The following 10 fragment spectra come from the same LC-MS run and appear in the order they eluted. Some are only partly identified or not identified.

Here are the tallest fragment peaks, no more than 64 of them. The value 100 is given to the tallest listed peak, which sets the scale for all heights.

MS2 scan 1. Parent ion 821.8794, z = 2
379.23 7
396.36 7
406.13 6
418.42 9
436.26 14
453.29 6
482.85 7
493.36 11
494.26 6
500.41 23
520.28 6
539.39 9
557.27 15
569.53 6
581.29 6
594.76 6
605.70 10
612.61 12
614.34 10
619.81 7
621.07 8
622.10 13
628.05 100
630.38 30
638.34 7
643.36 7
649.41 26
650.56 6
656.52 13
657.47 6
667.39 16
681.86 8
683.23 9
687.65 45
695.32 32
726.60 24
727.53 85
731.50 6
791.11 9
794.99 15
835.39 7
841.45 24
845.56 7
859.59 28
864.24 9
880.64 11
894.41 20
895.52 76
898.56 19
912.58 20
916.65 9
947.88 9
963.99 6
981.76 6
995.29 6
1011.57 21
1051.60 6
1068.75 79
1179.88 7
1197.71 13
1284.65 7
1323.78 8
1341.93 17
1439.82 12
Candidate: GP[Oxidation]MGSEGVQGPP[Oxidation]GQQGK
Confidence: 40%
Also possible: GPM[Oxidation]GSEGVQGPP[Oxidation]GQQGK (confidence 35%)
Neutral mass: 1641.744 Da
What each peak is under the best match: a5 (418.42), y5-NH3 (500.41), b6-H2O (557.27), b7-H2O (614.34), y6 (630.38), y7 (727.53), b8 (731.50), b9-H2O (841.45), b9 (859.59), y9-NH3 (895.52), b10-H2O (898.56), y9 (912.58), b10 (916.65), y10 (1011.57), y11-NH3 (1051.60), y11 (1068.75), y12-H2O (1179.88), y12 (1197.71), y13 (1284.65), y14-H2O (1323.78), y14 (1341.93), b15 (1439.82)

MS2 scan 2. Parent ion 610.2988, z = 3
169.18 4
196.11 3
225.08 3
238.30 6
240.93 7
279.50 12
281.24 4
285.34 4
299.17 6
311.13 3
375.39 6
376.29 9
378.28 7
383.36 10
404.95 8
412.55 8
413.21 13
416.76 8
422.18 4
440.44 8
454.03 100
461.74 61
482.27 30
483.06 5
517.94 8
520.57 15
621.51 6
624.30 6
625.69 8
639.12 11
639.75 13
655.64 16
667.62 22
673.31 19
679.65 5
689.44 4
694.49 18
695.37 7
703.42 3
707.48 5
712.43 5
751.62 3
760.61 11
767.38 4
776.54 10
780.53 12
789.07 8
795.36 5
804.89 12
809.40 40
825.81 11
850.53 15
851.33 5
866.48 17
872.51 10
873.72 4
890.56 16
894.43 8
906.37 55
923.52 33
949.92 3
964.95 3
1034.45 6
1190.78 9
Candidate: VGP[Oxidation]P[Oxidation]GPSGNAGPP[Oxidation]GPP[Oxidation]GPAGK
Confidence: 35%
Also possible: VGP[Oxidation]P[Oxidation]GPSGNAGPPGPP[Oxidation]GP[Oxidation]AGK (confidence 20%); VGP[Oxidation]P[Oxidation]GPSGNAGPPGP[Oxidation]P[Oxidation]GPAGK (confidence 10%)
Neutral mass: 1827.875 Da
What each peak is under the best match: b4 (383.36), b5-H2O (422.18), b5 (440.44), y10 2+ (454.03), b11 2+ (461.74), y11 2+ (482.27), y12 2+ (517.94), b7 (624.30), y18 2+ (780.53), b9 (795.36), y9 (809.40), b10 (866.48), y10 (906.37), b11 (923.52), y12 (1034.45), b14 (1190.78)

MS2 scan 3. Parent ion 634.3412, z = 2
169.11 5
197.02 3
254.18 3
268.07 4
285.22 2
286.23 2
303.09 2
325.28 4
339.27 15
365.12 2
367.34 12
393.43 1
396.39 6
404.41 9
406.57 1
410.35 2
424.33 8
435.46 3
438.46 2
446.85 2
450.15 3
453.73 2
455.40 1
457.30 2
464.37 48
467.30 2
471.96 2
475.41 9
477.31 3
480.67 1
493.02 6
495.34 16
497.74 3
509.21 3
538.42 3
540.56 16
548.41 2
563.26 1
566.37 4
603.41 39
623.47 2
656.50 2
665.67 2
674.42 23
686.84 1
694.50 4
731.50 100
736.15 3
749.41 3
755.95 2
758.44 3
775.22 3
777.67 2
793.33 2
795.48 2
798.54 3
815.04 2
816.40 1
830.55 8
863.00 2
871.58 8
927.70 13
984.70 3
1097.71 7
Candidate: GIP[Oxidation]GPVGAAGATGAR
Confidence: 75%
Neutral mass: 1266.668 Da
What each peak is: y3-H2O (285.22), y4 (404.41), y11 2+ (464.37), y5 (475.41), y12 2+ (493.02), y13-H2O 2+ (540.56), a7 (566.37), y7 (603.41), y8-H2O (656.50), y8 (674.42), y9 (731.50), y10 (830.55), y11 (927.70), y12 (984.70), y13 (1097.71)

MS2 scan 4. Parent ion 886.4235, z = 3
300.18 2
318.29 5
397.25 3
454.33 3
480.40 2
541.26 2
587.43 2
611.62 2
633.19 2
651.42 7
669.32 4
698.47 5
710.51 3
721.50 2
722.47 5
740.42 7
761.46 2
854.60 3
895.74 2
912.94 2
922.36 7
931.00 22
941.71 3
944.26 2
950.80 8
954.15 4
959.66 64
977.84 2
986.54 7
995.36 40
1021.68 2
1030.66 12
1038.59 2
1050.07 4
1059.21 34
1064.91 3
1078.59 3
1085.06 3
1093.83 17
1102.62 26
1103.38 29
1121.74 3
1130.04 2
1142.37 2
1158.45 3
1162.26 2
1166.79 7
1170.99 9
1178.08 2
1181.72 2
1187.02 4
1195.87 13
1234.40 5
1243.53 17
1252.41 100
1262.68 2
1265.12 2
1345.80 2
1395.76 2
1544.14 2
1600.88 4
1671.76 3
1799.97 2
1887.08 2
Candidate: GPP[Oxidation]GESGAAGPTGPIGSRGPSGPP[Oxidation]GPDGNK
Confidence: 70%
Neutral mass: 2656.249 Da
What each peak is: y3-H2O (300.18), y3 (318.29), b5 (454.33), b6 (541.26), y6 (587.43), b8 (669.32), y15 2+ (698.47), b9-H2O (722.47), b9 (740.42), y9 (854.60), b22 2+ or y20 2+ (931.00), y21 2+ (959.66), y22 2+ or b12 (995.36), y23 2+ (1030.66), y11 (1038.59), y24-H2O 2+ (1050.07), y24 2+ (1059.21), y12-NH3 (1078.59), y25-H2O 2+ (1093.83), y25 2+ (1102.62), b27 2+ (1170.99), y27 2+ (1195.87), y28-H2O 2+ or y28-NH3 2+ (1243.53), y28 2+ (1252.41), b15 (1262.68), y15 (1395.76)

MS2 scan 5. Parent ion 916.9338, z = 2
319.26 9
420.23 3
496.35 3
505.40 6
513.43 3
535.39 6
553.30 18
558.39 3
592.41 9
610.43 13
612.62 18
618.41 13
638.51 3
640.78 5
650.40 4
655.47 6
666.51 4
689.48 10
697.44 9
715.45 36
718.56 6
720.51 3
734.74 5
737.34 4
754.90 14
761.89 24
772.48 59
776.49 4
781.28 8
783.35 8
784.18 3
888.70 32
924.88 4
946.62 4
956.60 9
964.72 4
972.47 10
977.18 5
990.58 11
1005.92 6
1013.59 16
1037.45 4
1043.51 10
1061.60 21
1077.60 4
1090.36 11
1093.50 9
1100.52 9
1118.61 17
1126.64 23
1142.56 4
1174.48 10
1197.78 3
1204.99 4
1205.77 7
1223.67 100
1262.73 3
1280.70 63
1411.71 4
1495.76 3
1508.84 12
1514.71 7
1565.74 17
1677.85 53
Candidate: GPP[Oxidation]GPMGPP[Oxidation]GLAGPP[Oxidation]GESGR
Confidence: 70%
Neutral mass: 1831.853 Da
What each peak is: y3 (319.26), y5 (505.40), b6-H2O (535.39), b6 (553.30), b7-H2O (592.41), b7 (610.43), y13 2+ (612.62), y6 (618.41), b8-H2O (689.48), y7-H2O or y15-H2O 2+ (697.44), y7 (715.45), y16 2+ (754.90), y8 (772.48), y17 2+ (783.35), y19 2+ (888.70), y10 (956.60), b11-H2O (972.47), b11 (990.58), y11 (1013.59), b12-H2O (1043.51), b12 (1061.60), b13-H2O (1100.52), b13 (1118.61), y12 (1126.64), b14-H2O (1197.78), y13-H2O (1205.77), y13 (1223.67), y14-H2O (1262.73), y14 (1280.70), y15 (1411.71), y16 (1508.84), b17 (1514.71), y17 (1565.74)

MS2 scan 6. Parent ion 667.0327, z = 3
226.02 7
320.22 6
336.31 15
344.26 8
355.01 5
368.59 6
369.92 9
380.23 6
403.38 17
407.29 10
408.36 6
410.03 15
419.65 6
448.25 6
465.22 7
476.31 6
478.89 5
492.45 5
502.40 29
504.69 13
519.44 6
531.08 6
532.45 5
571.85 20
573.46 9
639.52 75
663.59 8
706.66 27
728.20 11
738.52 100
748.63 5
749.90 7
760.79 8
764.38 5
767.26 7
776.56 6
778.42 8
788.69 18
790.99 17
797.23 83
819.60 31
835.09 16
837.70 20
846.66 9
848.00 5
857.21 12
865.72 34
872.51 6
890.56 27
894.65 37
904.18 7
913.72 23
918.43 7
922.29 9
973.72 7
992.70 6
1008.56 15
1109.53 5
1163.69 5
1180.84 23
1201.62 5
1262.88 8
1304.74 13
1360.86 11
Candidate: [Carbamyl]-IIHGNQIATNGVVHVIDR
Confidence: 85%
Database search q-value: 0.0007
Neutral mass: 1998.076 Da
Residues the ladder does not order: G4-I7, I16-R18
What each peak is: y5 2+ (320.22), y6 2+ (369.92), y3 (403.38), b3 (407.29), y4 (502.40), y9 2+ (504.69), y5 (639.52), y6 (738.52), y15 2+ (797.23), b7 (819.60), y7 (837.70), b16-H2O 2+ (846.66), y16 2+ (865.72), b8-H2O (872.51), b8 (890.56), y8 (894.65), b17-H2O 2+ (904.18), y17 2+ (922.29), b9-H2O (973.72), y9 (1008.56), y11 (1180.84), b13 (1360.86)

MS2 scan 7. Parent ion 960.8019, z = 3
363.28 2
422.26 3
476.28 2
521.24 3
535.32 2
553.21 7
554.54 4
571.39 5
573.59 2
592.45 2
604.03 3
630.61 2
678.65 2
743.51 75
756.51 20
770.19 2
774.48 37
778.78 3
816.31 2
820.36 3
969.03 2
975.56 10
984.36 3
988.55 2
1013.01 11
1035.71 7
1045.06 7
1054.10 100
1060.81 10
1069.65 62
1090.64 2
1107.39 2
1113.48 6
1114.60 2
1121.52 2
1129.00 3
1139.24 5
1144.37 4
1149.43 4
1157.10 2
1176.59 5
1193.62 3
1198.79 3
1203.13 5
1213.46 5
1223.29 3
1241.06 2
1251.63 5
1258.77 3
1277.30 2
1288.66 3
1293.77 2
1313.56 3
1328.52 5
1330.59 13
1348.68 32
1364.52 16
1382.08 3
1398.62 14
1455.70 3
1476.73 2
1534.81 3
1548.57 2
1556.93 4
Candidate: GFTGLQGLP[Oxidation]GPP[Oxidation]GP[Oxidation]NGEQGSAGIP[Oxidation]GPFGPR
Confidence: 30%
Neutral mass: 2879.384 Da
What each peak is: b4 (363.28), y7 (743.51), b8-H2O (756.51), b8 (774.48), y16 2+ (778.78), b21-H2O 2+ (975.56), b22 2+ (1013.01), y22-H2O 2+ (1045.06), y22 2+ (1054.10), b23-H2O 2+ (1060.81), b23 2+ (1069.65), y24 2+ (1139.24), b13-H2O (1193.62), y28-NH3 2+ (1330.59), y16 (1556.93)

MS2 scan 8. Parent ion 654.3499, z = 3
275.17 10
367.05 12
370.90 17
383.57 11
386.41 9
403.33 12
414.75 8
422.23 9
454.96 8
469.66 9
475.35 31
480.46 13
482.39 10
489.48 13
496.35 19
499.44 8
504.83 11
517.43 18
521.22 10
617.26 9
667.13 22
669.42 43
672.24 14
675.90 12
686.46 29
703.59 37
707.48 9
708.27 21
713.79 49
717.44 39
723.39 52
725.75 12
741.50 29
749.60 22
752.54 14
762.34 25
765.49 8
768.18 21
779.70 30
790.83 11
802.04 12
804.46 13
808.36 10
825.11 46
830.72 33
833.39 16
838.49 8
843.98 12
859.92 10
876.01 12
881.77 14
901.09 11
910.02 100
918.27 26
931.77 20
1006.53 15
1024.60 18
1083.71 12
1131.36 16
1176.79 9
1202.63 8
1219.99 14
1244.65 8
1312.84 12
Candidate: [Carbamyl]-VGLNELYNGQILETIGGK
Confidence: 85%
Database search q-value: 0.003
Neutral mass: 1960.028 Da
Residues the ladder does not order: Y7-Q10, L12-E13, T14-K18
What each peak is: y5 (475.35), y10-H2O 2+ (499.44), b6 (669.42), y13 2+ (703.59), y7 (717.44), y14 2+ (768.18), a7 (804.46), y15 2+ (825.11), y8 (830.72), y16 2+ (881.77), y17 2+ (910.02), b11 (1244.65)

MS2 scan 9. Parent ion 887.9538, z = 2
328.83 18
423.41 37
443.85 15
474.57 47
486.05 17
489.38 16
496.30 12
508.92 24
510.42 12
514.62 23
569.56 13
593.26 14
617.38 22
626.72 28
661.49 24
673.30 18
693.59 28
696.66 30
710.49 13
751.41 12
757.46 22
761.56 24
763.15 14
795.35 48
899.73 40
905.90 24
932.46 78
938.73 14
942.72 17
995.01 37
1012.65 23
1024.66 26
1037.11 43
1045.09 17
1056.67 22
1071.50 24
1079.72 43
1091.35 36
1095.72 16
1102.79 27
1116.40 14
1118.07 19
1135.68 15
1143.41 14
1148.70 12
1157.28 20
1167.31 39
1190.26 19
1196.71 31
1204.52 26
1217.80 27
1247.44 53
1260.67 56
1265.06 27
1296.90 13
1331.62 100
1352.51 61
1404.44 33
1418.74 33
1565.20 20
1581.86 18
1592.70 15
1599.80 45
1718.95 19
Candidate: [Carbamyl]-ISLSPEYVFSVSTFR
Confidence: 90%
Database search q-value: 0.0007
Neutral mass: 1773.893 Da
Residues the ladder does not order: I1-L3, P5-Y7, S10-V11, T13-R15
What each peak is: y3 (423.41), y4 (510.42), y6 (696.66), b8 (932.46), y8 (942.72), b9 (1079.72), b10-H2O (1148.70), y11 (1331.62), b12 (1352.51), y12 (1418.74)

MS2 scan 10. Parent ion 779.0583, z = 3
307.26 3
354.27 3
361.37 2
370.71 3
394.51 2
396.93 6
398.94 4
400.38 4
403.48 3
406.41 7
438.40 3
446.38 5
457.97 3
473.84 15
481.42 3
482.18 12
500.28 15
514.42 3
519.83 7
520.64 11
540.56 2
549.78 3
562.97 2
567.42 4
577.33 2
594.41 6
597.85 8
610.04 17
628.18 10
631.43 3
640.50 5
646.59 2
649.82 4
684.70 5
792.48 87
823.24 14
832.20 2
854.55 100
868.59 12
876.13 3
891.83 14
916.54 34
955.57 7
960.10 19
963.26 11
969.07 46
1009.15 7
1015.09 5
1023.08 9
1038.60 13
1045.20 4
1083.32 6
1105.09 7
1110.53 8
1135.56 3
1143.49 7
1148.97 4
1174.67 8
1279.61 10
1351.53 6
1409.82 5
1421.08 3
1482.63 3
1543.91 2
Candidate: [Carbamyl]-ELLTQPGDWTLFVPTNDAFK
Confidence: 40%
Neutral mass: 2334.153 Da
What each peak is: y7 2+ (396.93), y8 2+ (446.38), b4-H2O (482.18), b4 (500.28), y9 2+ (519.83), y5-NH3 (577.33), y5 (594.41), b5 (628.18), b11-H2O 2+ (640.50), y7 (792.48), y15 2+ (854.55), y17-H2O 2+ (960.10), y17 2+ (969.07), y9 (1038.60), b11-H2O (1279.61), b13 (1543.91)

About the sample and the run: The biological material was derived from Homo sapiens. Sample details: material: fimbria; clinical group: healthy; extract: ECM-enriched fraction. Protease: trypsin. Note that the instrument was Q Exactive. The fragment scans are low resolution (about ±0.5 m/z).